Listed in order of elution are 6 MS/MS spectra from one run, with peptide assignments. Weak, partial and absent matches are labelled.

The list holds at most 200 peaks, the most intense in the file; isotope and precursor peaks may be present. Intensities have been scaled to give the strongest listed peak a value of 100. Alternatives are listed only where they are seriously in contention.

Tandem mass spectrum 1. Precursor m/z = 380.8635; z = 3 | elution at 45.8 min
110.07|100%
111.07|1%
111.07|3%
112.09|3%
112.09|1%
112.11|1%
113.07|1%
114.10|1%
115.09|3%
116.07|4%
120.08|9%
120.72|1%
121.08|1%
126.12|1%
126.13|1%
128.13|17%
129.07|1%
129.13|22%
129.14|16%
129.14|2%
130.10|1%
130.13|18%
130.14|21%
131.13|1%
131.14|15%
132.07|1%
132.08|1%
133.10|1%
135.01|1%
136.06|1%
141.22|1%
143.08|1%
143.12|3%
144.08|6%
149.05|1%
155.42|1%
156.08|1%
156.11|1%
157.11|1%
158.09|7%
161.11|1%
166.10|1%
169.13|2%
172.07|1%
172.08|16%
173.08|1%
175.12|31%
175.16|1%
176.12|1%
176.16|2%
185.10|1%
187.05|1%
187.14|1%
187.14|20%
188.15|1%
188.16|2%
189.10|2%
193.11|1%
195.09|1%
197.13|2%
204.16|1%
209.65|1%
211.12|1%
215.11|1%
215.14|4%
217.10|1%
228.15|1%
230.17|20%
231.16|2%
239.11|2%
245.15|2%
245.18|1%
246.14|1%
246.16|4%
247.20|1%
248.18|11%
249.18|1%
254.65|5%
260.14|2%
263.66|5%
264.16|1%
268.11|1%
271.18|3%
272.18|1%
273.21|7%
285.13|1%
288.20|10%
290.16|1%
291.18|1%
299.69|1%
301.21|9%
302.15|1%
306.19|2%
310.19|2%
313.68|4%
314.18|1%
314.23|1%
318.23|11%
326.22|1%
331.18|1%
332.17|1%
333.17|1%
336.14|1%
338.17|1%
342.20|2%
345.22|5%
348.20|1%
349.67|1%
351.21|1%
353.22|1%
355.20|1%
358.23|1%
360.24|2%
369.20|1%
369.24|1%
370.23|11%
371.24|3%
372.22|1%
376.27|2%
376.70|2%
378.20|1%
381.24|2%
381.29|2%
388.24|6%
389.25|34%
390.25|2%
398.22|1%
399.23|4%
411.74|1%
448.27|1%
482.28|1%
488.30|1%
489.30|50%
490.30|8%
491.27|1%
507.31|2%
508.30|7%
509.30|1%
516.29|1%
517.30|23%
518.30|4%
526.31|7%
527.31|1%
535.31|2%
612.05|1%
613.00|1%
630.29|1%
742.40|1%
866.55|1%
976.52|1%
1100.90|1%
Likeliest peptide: [TMT6plex]-AS[Phospho]FHTIR 99%
Elemental formula: C45[13C]4H79N13[15N]O15P; Calculated monoisotopic mass: 1139.5691 Da; Cleavages seen: 5 of 6; Residues whose order the peaks leave open: S2-F3
Labelled peaks:
110.07: Imm-H
111.07: Imm-H 13C
112.09: Imm-R-NH3
120.08: Imm-F
121.08: Imm-F 13C
126.12: reporter
126.13: reporter
128.13: reporter
129.13: reporter
129.14: reporter
129.14: reporter
130.13: reporter
130.14: reporter
131.14: reporter
157.11: y1-H2O
158.09: y1-NH3
175.12: y1
176.12: y1 13C
187.14: internal-TI-CO
188.15: internal-TI-CO 13C
197.13: internal-TI-H2O
211.12: internal-HT-CO
215.14: internal-TI
230.17: cleaved tag
239.11: internal-HT
254.65: y4-H2O++
263.66: y4++
264.16: y4++ 13C
271.18: y2-NH3
272.18: y2-NH3 13C
273.21: a1
285.13: internal-FH
288.20: y2
301.21: b1
348.20: prec-H3PO4+++
370.23: b2-H3PO4
371.24: y3-H2O
372.22: y3-NH3
378.20: b5-H3PO4++
389.25: y3
390.25: y3 13C
508.30: y4-H2O
509.30: y4-H2O 13C
517.30: b3-H3PO4
518.30: b3-H3PO4 13C
526.31: y4
527.31: y4 13C
742.40: y6-H3PO4

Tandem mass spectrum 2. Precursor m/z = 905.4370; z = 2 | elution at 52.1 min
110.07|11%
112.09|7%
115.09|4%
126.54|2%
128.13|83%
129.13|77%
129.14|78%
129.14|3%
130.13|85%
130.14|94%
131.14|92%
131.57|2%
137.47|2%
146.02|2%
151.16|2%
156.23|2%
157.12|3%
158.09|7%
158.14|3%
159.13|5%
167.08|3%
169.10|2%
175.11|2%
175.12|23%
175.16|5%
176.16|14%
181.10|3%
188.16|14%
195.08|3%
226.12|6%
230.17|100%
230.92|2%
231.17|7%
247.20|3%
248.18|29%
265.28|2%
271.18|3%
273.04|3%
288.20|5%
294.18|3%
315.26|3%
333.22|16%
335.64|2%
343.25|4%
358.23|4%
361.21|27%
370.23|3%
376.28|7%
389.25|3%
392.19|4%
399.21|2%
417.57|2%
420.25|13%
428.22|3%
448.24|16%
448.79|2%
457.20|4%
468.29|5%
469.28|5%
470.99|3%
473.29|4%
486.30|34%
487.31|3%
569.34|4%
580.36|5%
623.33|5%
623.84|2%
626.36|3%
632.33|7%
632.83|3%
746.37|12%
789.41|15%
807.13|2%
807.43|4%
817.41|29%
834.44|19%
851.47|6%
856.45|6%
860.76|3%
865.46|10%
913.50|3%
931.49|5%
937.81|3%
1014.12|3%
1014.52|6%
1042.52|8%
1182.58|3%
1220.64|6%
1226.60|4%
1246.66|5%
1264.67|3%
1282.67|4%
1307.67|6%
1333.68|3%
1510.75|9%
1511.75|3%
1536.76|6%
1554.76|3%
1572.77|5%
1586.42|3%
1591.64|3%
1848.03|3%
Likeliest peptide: [TMT6plex]-MSPSGGAPQTT[Phospho]PTLR 85%
Elemental formula: C70[13C]4H126N20[15N]O27PS; Calculated monoisotopic mass: 1808.8695 Da; Cleavages seen: 10 of 14; Residues whose order the peaks leave open: P3-S4, P8-Q9, T10-T11
Labelled peaks:
112.09: Imm-R-NH3
128.13: reporter
129.13: reporter
129.14: reporter
129.14: reporter
130.13: reporter
130.14: reporter
131.14: reporter
158.09: y1-NH3
175.12: y1
226.12: internal-GAP
230.17: cleaved tag
231.17: cleaved tag 13C
271.18: y2-NH3
288.20: y2
333.22: a1
361.21: b1
389.25: y3
420.25: a2
448.24: b2
468.29: y4-H2O
469.28: y4-NH3
486.30: y4
487.31: y4 13C
569.34: y5-H3PO4
632.33: b4
746.37: b6
789.41: a7
817.41: b7
856.45: prec-H3PO4++
1014.52: a9
1042.52: b9
1226.60: b11-H3PO4
1264.67: y13-H3PO4

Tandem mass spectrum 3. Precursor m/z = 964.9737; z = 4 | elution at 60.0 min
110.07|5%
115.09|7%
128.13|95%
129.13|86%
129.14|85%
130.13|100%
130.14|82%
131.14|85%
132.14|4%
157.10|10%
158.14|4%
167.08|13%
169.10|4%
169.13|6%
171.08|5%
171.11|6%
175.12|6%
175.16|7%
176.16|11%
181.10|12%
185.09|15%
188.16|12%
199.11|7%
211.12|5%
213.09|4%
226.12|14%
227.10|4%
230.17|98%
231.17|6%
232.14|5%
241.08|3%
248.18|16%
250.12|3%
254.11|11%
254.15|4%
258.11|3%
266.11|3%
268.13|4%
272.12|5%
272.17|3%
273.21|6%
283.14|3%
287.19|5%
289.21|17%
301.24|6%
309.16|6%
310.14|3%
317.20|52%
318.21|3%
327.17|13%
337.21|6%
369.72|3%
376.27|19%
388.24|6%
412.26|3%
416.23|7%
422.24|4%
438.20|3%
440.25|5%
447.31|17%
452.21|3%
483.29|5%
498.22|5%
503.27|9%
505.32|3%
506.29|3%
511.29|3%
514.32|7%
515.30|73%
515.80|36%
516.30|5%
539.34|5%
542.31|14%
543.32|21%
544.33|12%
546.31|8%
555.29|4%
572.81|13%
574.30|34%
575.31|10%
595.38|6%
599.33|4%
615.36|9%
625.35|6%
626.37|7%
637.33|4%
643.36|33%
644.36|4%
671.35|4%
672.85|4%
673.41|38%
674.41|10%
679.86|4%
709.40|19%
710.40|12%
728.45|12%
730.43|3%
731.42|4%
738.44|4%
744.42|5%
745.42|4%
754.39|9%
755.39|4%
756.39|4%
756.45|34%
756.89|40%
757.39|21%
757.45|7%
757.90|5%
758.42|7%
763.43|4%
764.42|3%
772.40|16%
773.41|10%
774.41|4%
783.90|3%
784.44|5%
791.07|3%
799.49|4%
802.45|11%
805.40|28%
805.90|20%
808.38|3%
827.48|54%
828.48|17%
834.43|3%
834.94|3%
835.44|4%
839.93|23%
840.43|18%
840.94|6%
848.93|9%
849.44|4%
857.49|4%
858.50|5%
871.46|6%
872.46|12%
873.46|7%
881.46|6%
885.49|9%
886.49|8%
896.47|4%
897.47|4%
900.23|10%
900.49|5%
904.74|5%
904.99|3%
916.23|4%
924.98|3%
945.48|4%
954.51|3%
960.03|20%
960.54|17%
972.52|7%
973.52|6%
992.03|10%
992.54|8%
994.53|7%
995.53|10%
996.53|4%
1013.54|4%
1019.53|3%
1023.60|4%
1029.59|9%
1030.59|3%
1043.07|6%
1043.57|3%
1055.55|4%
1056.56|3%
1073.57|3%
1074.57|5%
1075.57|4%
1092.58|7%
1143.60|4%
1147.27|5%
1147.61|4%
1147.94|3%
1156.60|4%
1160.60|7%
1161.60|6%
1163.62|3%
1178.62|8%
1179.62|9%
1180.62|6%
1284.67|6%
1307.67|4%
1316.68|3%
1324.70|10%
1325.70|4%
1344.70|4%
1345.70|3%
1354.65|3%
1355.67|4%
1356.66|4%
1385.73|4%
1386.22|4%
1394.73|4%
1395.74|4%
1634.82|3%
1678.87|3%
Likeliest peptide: [TMT6plex]-SPQTLAPVGEDAM[Oxidation]K[TMT6plex]T[Phospho]PS[Phospho]PAAEDAREPEAK[TMT6plex] 99%
Elemental formula: C150[13C]12H267N38[15N]3O60P2S; Calculated monoisotopic mass: 3855.8612 Da; Cleavages seen: 16 of 28; Residues whose order the peaks leave open: P2-Q3, P7-V8, G9-D11, A12-S17, P18-A19, A23-R24, P26-E27
Labelled peaks:
128.13: reporter
129.13: reporter
129.14: reporter
130.13: reporter
130.14: reporter
131.14: reporter
132.14: reporter 13C
230.17: cleaved tag
231.17: cleaved tag 13C
254.11: internal-AAE-H2O
254.15: internal-PVG
272.12: internal-AAE
289.21: a1
309.16: internal-PQT-H2O
317.20: b1
318.21: b1 13C
327.17: internal-PQT
337.21: y4++
376.27: y1
440.25: internal-PQTL
447.31: y2
498.22: internal-PVGED
506.29: y7-H2O++
511.29: internal-PQTLA
514.32: a3
515.30: y7++
515.80: y7++ 13C
516.30: y7++ 13C2
542.31: b3
572.81: y8++
615.36: a4
625.35: b4-H2O
637.33: y9++
643.36: b4
644.36: b4 13C
672.85: y10++
673.41: y4
674.41: y4 13C
728.45: a5
738.44: b5-H2O
756.45: b5
756.89: y12++
757.39: y12++ 13C
757.45: b5 13C
757.90: y12++ 13C2
784.44: y5-H2O
799.49: a6
802.45: y5
827.48: b6
828.48: b6 13C
839.93: y14-H3PO4++
840.43: y14-H3PO4++ 13C
840.94: y14-H3PO4++ 13C2
992.03: b15-H3PO4++
992.54: b15-H3PO4++ 13C
1023.60: b8
1029.59: y7
1030.59: y7 13C
1307.67: b11-NH3
1324.70: b11
1325.70: b11 13C
1344.70: y10
1345.70: y10 13C
1678.87: y14-H3PO4

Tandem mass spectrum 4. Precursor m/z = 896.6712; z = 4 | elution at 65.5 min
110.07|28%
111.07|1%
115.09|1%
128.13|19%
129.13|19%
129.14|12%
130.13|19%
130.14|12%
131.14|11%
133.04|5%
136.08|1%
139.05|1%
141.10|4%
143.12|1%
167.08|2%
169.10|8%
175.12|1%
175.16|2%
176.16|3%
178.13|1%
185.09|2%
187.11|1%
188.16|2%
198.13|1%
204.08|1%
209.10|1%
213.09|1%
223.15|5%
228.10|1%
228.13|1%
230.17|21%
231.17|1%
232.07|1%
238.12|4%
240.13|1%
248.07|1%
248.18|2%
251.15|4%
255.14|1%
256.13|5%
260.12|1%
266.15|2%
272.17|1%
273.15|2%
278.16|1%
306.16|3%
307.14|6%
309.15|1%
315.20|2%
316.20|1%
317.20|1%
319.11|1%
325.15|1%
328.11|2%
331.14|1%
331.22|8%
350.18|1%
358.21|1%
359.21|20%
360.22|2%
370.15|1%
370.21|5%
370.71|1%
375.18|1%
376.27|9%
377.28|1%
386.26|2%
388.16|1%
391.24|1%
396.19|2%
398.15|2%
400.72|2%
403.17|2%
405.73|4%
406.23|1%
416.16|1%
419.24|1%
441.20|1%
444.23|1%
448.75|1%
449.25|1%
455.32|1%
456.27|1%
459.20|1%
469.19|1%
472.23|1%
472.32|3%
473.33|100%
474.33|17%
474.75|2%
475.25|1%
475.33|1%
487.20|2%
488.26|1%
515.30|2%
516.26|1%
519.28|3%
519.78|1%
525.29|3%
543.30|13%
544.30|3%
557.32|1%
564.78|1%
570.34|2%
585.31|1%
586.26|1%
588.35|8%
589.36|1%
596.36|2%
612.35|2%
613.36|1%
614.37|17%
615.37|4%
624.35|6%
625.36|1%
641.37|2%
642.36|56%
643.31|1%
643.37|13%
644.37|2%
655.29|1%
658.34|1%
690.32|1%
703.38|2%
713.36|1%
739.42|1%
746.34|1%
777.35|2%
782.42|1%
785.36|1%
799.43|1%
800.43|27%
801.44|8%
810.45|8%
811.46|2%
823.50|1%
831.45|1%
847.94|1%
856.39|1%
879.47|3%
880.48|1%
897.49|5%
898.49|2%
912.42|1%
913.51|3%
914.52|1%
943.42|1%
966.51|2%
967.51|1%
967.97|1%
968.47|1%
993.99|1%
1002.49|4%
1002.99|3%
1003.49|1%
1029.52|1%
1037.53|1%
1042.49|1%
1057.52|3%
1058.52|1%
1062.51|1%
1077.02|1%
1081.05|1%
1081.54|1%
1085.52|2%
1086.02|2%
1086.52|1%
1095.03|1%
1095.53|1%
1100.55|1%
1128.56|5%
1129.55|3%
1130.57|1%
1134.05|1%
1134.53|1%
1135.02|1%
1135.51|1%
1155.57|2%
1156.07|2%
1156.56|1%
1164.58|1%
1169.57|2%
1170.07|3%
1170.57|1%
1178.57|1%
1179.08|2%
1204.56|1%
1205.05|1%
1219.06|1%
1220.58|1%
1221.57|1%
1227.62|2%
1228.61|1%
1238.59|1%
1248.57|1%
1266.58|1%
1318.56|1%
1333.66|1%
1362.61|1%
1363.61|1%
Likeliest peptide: [TMT6plex]-EPSVPASC[Carbamidomethyl]AVSATYERS[Phospho]PS[Phospho]PAHLPDDPK[TMT6plex] 75%; or [TMT6plex]-EPSVPASC[Carbamidomethyl]AVS[Phospho]ATYERSPS[Phospho]PAHLPDDPK[TMT6plex] 5%
Labelled peaks for the leading candidate:
110.07: Imm-H
111.07: Imm-H 13C
128.13: reporter
129.13: reporter
129.14: reporter
130.13: reporter
130.14: reporter
131.14: reporter
133.04: Imm-C(cam)
136.08: Imm-Y
141.10: internal-PA-CO
167.08: internal-PS-H2O
169.10: internal-PA
185.09: internal-PS
187.11: internal-SV
204.08: internal-C[Carbamidomethyl]A-CO
209.10: internal-AH
213.09: internal-PD
223.15: internal-HL-CO
230.17: cleaved tag
231.17: cleaved tag 13C
232.07: internal-C[Carbamidomethyl]A
238.12: internal-PAS-H2O
248.07: internal-SC[Carbamidomethyl]
251.15: internal-HL
256.13: internal-PAS
260.12: internal-SAT
306.16: internal-PAH
319.11: internal-ASC[Carbamidomethyl]
328.11: internal-PDD
331.14: internal-C[Carbamidomethyl]AV
331.22: a1
359.21: b1
360.22: b1 13C
376.27: y1
377.28: y1 13C
400.72: y5++
416.16: internal-PASC[Carbamidomethyl]
419.24: internal-PAHL
441.20: internal-LPDD
448.75: y6-NH3++
455.32: y2-H2O
456.27: b2
473.33: y2
474.33: y2 13C
475.33: y2 13C2
487.20: internal-PASC[Carbamidomethyl]A
515.30: a3
525.29: b3-H2O
543.30: b3
544.30: b3 13C
570.34: y3-H2O
586.26: internal-PASC[Carbamidomethyl]AV
588.35: y3
589.36: y3 13C
614.37: a4
615.37: a4 13C
624.35: b4-H2O
625.36: b4-H2O 13C
642.36: b4
643.37: b4 13C
644.37: b4 13C2
703.38: y4
739.42: b5
782.42: y5-H2O
800.43: y5
801.44: y5 13C
810.45: b6
811.46: b6 13C
879.47: b7-H2O
880.48: b7-H2O 13C
913.51: y6
914.52: y6 13C
967.97: b16++
968.47: b16++ 13C
1002.49: b17-H3PO4++
1002.99: b17-H3PO4++ 13C
1003.49: b17-H3PO4++ 13C2
1029.52: a8
1057.52: b8
1058.52: b8 13C
1100.55: a9
1128.56: b9
1129.55: b9 13C
1130.57: b9 13C2
1227.62: b10

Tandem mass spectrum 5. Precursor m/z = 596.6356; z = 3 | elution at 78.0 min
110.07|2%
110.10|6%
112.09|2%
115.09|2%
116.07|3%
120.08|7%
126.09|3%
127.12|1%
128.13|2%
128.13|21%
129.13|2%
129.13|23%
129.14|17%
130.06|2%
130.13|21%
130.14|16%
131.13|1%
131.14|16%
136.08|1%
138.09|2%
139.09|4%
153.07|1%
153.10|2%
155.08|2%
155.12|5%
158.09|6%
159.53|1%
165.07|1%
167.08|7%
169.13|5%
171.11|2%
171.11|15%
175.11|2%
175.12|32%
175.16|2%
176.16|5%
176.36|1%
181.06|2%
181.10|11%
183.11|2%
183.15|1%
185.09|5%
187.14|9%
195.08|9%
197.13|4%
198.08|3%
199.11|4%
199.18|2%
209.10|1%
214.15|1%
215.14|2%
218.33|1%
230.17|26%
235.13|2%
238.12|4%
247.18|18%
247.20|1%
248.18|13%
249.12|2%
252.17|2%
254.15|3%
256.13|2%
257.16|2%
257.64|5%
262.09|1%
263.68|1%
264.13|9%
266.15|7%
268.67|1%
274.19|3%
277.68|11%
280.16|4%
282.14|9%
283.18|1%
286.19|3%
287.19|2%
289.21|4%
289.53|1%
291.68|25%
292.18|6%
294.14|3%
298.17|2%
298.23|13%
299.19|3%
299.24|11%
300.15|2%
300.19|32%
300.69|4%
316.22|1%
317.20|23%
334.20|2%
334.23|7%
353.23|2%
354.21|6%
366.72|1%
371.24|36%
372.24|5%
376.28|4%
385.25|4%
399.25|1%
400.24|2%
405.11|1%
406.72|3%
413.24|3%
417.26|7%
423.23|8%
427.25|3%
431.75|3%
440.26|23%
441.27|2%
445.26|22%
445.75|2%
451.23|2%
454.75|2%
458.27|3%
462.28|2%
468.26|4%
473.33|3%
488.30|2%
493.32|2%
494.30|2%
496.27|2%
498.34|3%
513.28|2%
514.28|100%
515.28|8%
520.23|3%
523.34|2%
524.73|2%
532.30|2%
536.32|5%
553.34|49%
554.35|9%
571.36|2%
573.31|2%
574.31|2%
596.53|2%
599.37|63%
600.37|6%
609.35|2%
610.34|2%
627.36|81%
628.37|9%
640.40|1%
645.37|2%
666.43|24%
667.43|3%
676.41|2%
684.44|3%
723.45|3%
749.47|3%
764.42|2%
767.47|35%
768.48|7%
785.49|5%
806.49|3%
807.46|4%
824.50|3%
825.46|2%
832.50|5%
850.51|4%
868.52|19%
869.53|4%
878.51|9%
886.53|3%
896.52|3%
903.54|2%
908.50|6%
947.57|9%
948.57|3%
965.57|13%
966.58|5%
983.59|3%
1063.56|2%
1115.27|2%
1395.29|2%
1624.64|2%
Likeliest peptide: [TMT6plex]-SQS[Phospho]LPTTLLS[Phospho]PVR 99%
Elemental formula: C69[13C]4H129N18[15N]O28P2; Calculated monoisotopic mass: 1786.8834 Da; Cleavages seen: 6 of 12; Residues whose order the peaks leave open: S3-L4, P5-S10
Labelled peaks:
112.09: Imm-R-NH3
127.12: reporter
128.13: reporter
128.13: reporter
129.13: reporter
129.13: reporter
129.14: reporter
130.13: reporter
130.14: reporter
131.13: reporter
131.14: reporter
158.09: y1-NH3
169.13: internal-PV-CO
171.11: internal-PT-CO
175.12: y1
181.10: internal-PT-H2O
187.14: internal-TL-CO
197.13: internal-PV
199.11: internal-PT
215.14: internal-TL
230.17: cleaved tag
257.16: y2-NH3
274.19: y2
282.14: internal-PTT-H2O
289.21: a1
300.15: internal-PTT
317.20: b1
353.23: y3-H2O
354.21: y3-NH3
371.24: y3
372.24: y3 13C
413.24: internal-LPTT
417.26: a2
427.25: b2-H2O
440.26: y4-H3PO4
441.27: y4-H3PO4 13C
445.26: b2
514.28: b3-H3PO4
515.28: b3-H3PO4 13C
520.23: y4-H2O
553.34: y5-H3PO4
554.35: y5-H3PO4 13C
627.36: b4-H3PO4
628.37: b4-H3PO4 13C
666.43: y6-H3PO4
667.43: y6-H3PO4 13C
767.47: y7-H3PO4
768.48: y7-H3PO4 13C
825.46: b6-H3PO4
868.52: y8-H3PO4
869.53: y8-H3PO4 13C
965.57: y9-H3PO4
966.58: y9-H3PO4 13C
1063.56: y9

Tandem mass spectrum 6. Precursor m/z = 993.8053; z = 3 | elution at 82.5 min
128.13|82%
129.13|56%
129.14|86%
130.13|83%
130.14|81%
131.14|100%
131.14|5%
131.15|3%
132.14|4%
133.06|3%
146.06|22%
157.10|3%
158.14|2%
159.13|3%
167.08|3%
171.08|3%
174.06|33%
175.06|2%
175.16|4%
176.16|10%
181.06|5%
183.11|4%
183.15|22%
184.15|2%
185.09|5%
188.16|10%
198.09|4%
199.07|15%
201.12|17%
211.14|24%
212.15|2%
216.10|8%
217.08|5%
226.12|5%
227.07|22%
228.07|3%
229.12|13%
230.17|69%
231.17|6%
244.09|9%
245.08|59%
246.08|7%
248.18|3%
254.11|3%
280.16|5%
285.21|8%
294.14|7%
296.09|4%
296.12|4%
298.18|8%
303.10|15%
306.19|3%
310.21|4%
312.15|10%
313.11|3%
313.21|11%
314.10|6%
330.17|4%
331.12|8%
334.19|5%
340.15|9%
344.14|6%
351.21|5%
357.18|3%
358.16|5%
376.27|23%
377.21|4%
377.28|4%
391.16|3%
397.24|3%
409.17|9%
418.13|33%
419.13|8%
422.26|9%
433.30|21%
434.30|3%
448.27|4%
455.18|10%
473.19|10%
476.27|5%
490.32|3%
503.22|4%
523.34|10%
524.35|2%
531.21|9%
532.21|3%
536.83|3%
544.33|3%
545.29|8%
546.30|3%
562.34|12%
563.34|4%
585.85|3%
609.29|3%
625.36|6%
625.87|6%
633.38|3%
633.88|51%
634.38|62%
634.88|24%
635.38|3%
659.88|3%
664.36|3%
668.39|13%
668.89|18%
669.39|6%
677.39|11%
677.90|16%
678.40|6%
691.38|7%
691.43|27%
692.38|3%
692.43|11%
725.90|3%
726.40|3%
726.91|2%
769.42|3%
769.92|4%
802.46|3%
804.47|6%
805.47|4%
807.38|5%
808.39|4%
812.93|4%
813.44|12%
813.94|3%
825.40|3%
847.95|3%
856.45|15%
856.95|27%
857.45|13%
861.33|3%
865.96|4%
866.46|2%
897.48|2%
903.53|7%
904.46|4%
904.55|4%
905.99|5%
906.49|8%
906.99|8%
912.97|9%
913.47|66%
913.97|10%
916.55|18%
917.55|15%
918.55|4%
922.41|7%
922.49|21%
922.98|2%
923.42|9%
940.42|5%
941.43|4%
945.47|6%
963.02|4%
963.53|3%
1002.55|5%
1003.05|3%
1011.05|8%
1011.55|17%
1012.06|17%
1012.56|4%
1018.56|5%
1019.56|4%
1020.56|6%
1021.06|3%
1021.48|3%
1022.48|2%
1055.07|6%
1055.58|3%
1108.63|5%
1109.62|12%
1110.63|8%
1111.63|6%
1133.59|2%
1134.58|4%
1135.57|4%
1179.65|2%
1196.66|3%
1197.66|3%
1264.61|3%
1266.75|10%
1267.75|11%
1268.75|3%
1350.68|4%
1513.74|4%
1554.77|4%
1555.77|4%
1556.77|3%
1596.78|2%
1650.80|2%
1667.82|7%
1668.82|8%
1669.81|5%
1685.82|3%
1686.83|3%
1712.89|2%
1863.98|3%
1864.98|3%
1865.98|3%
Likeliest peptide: [Acetyl]-MEDLDQSPLVSSSDS[Phospho]PPRPQPAFK[TMT6plex] 50%; or [Acetyl]-MEDLDQSPLVSS[Phospho]SDSPPRPQPAFK[TMT6plex] 25%; or [Acetyl]-MEDLDQSPLVSSS[Phospho]DSPPRPQPAFK[TMT6plex] 20%
Labelled peaks for the leading candidate:
128.13: reporter
129.13: reporter
129.14: reporter
130.13: reporter
130.14: reporter
131.14: reporter
131.14: reporter
131.15: reporter
132.14: reporter 13C
146.06: a1
174.06: b1
175.06: b1 13C
230.17: cleaved tag
231.17: cleaved tag 13C
280.16: internal-SPL-H2O
298.18: internal-SPL
303.10: b2
310.21: internal-PLV
313.11: internal-DQS-H2O
331.12: internal-DQS
340.15: internal-EDL-H2O
344.14: internal-DLD
351.21: internal-PPR
357.18: internal-LDQ
358.16: internal-EDL
376.27: y1
377.28: y1 13C
397.24: internal-SPLV
418.13: b3
419.13: b3 13C
473.19: internal-EDLD
503.22: a4
523.34: y2
524.35: y2 13C
531.21: b4
532.21: b4 13C
536.83: y7++
625.36: y9-NH3++
625.87: y9-NH3++ 13C
633.88: y9++
634.38: y9++ 13C
634.88: y9++ 13C2
635.38: y9++ 13C3
668.39: y10-H3PO4++
668.89: y10-H3PO4++ 13C
669.39: y10-H3PO4++ 13C2
691.43: y4
692.43: y4 13C
725.90: y11-H3PO4++
726.40: y11-H3PO4++ 13C
726.91: y11-H3PO4++ 13C2
769.42: y12-H3PO4++
769.92: y12-H3PO4++ 13C
802.46: y5-NH3
812.93: y13-H3PO4++
856.45: y14-H3PO4++
856.95: y14-H3PO4++ 13C
857.45: y14-H3PO4++ 13C2
861.33: b7
905.99: y15-H3PO4++
906.49: y15-H3PO4++ 13C
906.99: y15-H3PO4++ 13C2
916.55: y6
917.55: y6 13C
918.55: y6 13C2
1011.05: y17-H3PO4++
1011.55: y17-H3PO4++ 13C
1012.06: y17-H3PO4++ 13C2
1012.56: y17-H3PO4++ 13C3
1266.75: y9
1267.75: y9 13C
1268.75: y9 13C2

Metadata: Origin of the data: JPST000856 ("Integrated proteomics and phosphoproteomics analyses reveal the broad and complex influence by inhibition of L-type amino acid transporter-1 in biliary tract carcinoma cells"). Sample source (organism): Homo sapiens. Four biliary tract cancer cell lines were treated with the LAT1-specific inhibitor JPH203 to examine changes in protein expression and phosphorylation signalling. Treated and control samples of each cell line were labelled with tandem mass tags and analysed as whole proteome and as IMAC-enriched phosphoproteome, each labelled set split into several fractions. Sample details: strain: KKU-213; material: biliary tract cancer cells; extract: IMAC phosphopeptide enrichment. Proteolytic enzyme: trypsin. The instrument was Q Exactive.